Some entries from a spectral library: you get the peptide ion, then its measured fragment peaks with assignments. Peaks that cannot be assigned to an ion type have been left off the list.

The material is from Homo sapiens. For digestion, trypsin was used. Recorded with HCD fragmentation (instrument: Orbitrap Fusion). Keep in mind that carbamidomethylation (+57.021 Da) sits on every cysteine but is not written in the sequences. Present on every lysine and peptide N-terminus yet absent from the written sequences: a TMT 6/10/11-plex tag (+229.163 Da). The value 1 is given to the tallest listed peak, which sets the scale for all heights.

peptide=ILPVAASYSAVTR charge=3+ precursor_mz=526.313
456.34(1.00) b2+
652.46(0.47) b4+
136.08(0.44) immonium Y
533.30(0.38) y5+
343.25(0.31) b1+
783.40(0.24) y7+
723.50(0.24) b5+
175.12(0.16) y1+
925.47(0.15) y9+
223.11(0.15) SY-CO internal
696.37(0.14) y6+
446.27(0.14) y4+
230.17(0.14) whole tag
854.43(0.13) y8+
259.14(0.10) y2-NH3+
315.26(0.09) a1+
375.23(0.07) y3+
553.39(0.07) b3+
251.10(0.06) SY internal
863.55(0.06) b7-H2O+
695.50(0.05) a5+
794.54(0.05) b6+
276.17(0.05) y2+
159.08(0.04) AS internal
428.34(0.04) a2+
907.46(0.04) y9-H2O+
Chance of being right: 99%

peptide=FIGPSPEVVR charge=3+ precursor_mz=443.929
547.34(1.00) b3+
377.24(0.56) b1+
599.35(0.50) y5+
230.17(0.40) whole tag
175.12(0.32) y1+
502.29(0.29) y4+
490.32(0.26) b2+
373.26(0.24) y3+
227.10(0.18) PE internal
349.24(0.16) a1+
686.38(0.13) y6+
300.18(0.11) y5++
120.08(0.11) immonium F
731.43(0.10) b5+
326.17(0.09) PEV internal
199.11(0.09) PE-CO internal
257.16(0.08) y2-NH3+
462.33(0.07) a2+
703.43(0.07) a5+
274.19(0.06) y2+
484.29(0.06) y4-H2O+
713.42(0.05) b5-H2O+
158.09(0.05) y1-NH3+
Chance of being right: 99%

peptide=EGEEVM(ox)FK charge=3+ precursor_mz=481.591
674.32(1.00) b4+
376.27(0.77) y1+
523.34(0.64) y2+
545.28(0.54) b3+
120.08(0.52) immonium F
230.17(0.51) whole tag
646.32(0.33) a4+
606.38(0.27) y3-CH4SO+
773.38(0.20) b5+
517.28(0.16) a3+
416.23(0.12) b2+
359.21(0.12) b1+
745.39(0.11) a5+
670.38(0.10) y3+
656.30(0.06) b4-H2O+
755.38(0.06) b5-H2O+
505.33(0.06) y2-H2O+
331.22(0.05) a1+
Chance of being right: 99%

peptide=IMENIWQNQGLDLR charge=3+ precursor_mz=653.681
159.09(1.00) immonium W
717.38(0.79) b4+
288.20(0.57) y2+
230.17(0.54) whole tag
830.46(0.29) b5+
603.33(0.27) b3+
175.12(0.22) y1+
815.43(0.20) y7+
343.25(0.19) b1+
802.47(0.18) a5+
689.38(0.16) a4+
474.29(0.15) b2+
926.47(0.13) y8-NH3+
573.33(0.12) y5+
943.50(0.12) y8+
315.26(0.09) a1+
701.39(0.08) y6+
Chance of being right: 99%

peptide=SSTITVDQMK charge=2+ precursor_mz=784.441
230.17(1.00) whole tag
635.37(0.47) y3+
933.51(0.46) b7+
618.36(0.42) b4+
505.28(0.39) b3+
376.28(0.37) y1+
719.41(0.33) b5+
950.52(0.27) y6+
317.20(0.23) b1+
750.40(0.23) y4+
404.23(0.19) b2+
507.31(0.18) y2+
1061.56(0.16) b8+
590.37(0.15) a4+
818.48(0.13) b6+
849.47(0.13) y5+
775.93(0.11) p-NH3++
701.40(0.11) b5-H2O+
477.28(0.11) a3+
1251.69(0.10) y9+
1063.60(0.10) y7+
775.44(0.09) p-H2O++
1164.63(0.08) y8+
289.21(0.08) a1+
1192.61(0.08) b9+
487.27(0.06) b3-H2O+
Chance of being right: 99%